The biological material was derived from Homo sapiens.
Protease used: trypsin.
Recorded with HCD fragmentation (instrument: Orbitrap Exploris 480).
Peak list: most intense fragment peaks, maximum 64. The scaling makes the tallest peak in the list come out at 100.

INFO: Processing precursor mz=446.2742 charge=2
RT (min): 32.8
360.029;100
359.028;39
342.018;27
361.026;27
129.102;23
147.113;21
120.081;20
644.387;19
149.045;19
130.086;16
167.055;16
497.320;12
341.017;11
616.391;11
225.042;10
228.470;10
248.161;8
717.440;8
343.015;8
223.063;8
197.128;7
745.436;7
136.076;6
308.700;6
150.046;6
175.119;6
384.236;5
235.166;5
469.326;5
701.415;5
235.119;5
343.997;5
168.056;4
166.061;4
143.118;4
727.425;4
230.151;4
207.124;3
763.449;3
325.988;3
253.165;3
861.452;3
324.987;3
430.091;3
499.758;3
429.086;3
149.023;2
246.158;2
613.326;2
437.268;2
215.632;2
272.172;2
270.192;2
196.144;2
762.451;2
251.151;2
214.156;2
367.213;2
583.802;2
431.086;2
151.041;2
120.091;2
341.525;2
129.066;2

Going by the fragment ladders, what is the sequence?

Precursor (2+) at m/z 446.2742: neutral mass 890.534 Da.

In the b series, reading runs from the N-terminus and begins at a proton (1.007):
b2 270.192: +269.185 = possibly L/I + R
b3 384.236: +114.044 = N
b4 497.320: +113.084 = L/I
b5 644.387: +147.067 = F
b6 745.436: +101.049 = T
Last b -> MH+ - H2O (whole peptide): 128.09 = K

These singly charged ions give only part of the sequence: {269.185}NLFTK. L = Leu or Ile.

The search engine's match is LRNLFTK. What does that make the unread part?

- LR: calculated 269.185, observed 269.185
Its calculated mass is 890.534 Da, and the precursor gives 890.534.

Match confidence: 95%
Ions assigned: imm(F) (120.08); y1-H2O (129.10); y1-NH3 (130.09); y1 (147.11); y2-H2O (230.15); y2 (248.16); b2-NH3 (253.17); b2 (270.19); b3-NH3 (367.21); b3 (384.24); precursor-H2O++ (437.27); a4 (469.33); b4 (497.32); a5 (616.39); b5 (644.39); a6 (717.44); b6-H2O (727.43); b6 (745.44)